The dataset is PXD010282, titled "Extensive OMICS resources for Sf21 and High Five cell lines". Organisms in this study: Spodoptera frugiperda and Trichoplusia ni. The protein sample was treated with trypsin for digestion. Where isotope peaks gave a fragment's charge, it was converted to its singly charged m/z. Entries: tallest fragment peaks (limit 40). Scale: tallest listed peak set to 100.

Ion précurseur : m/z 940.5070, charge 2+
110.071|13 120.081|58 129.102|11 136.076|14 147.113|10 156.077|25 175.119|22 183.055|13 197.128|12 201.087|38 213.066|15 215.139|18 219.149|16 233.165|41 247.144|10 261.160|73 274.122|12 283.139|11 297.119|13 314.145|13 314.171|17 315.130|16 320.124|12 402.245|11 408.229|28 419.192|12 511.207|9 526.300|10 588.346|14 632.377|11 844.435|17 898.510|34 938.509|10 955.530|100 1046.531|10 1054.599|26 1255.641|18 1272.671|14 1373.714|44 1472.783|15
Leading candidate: FLFVTW(diox)VGPNVSVINR (good, 90%)
Molecular formula: C89H134N22O23
Calculated mass: 1878.9992 Da
Intensity explained: 64%
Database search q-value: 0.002
Measured neutral mass: 1878.999 Da
Stretches of unproven order: F1-L2, P9-V11, S12-V13, I14-N15
Peak labels:
110.071|13 [unassigned] 120.081|58 [F immonium] 129.102|11 [unassigned] 136.076|14 [unassigned] 147.113|10 [unassigned] 156.077|25 [unassigned] 175.119|22 [y1] 183.055|13 [unassigned] 197.128|12 [unassigned] 201.087|38 [unassigned] 213.066|15 [unassigned] 215.139|18 [unassigned] 219.149|16 [int(FV-CO)] 233.165|41 [a2] 247.144|10 [int(FV)] 261.160|73 [b2] 274.122|12 [unassigned] 283.139|11 [unassigned] 297.119|13 [unassigned] 314.145|13 [unassigned] 314.171|17 [unassigned] 315.130|16 [unassigned] 320.124|12 [int(TW(diox))] 402.245|11 [y3] 408.229|28 [b3] 419.192|12 [int(VTW(diox))] 511.207|9 [unassigned] 526.300|10 [unassigned] 588.346|14 [y5] 632.377|11 [unassigned] 844.435|17 [unassigned] 898.510|34 [y8] 938.509|10 [y9-NH3] 955.530|100 [y9] 1046.531|10 [unassigned] 1054.599|26 [y10] 1255.641|18 [y11-NH3] 1272.671|14 [y11] 1373.714|44 [y12] 1472.783|15 [y13]